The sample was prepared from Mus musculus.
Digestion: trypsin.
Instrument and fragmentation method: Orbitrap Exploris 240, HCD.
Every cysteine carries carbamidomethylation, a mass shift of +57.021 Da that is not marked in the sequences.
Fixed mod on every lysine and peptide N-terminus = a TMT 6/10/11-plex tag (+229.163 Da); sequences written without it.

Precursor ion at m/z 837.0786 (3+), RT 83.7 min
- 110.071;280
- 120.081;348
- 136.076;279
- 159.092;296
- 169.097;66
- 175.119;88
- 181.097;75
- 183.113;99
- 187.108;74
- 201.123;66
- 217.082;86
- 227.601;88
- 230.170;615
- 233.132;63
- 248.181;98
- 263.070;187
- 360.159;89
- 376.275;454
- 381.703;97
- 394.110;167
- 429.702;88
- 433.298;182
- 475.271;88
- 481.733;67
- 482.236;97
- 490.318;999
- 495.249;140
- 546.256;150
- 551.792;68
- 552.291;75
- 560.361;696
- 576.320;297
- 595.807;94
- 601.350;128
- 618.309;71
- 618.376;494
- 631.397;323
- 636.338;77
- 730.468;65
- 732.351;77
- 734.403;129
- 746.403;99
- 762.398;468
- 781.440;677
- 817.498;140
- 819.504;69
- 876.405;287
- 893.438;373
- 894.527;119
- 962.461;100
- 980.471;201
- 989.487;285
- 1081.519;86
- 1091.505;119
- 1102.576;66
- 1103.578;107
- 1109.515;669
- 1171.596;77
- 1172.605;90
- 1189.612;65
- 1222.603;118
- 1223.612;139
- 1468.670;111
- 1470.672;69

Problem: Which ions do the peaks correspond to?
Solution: 376.275: y1 +K | 433.298: y2 +G | 490.318: y3 +G | 618.376: y4 +Q | 781.440: y5 +Y | 894.527: y6 +I | 475.271: b3 +SGT | 576.320: b4 +T | 762.398: b5 +W | 893.438: b6 +M | 980.471: b7 +S | 1109.515: b8 +E | 1222.603: b9 +I | 1468.670: b11 +MD | 601.350: y4-NH3 | 962.461: b7-H2O | 1091.505: b8-H2O | 734.403: a5 | 1081.519: a8 | 217.082: int SE | 263.070: int DM[Oxidation] | 360.159: int IMD | 394.110: int MDM[Oxidation] | 136.076: immonium Y | 159.092: immonium W | 230.170: whole tag | 1223.612: b9 isotope

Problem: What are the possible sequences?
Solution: SGTTWMSEIMDM[Oxidation]IYQGGK, 85%; else SGTTWMSEIM[Oxidation]DMIYQGGK, 10%
Same sequence; the site is what is uncertain.
Likely co-fragmented peptide: DSWNSGIISVMSALSVAPSK, charge 3, m/z 836.46; its peaks: 560.361: y3 | 618.309: b3 | 631.397: y4 | 730.468: y5 | 732.351: b4 | 817.498: y6 | 876.405: b6 | 989.487: b7 | 1102.576: b8 | 1189.612: b9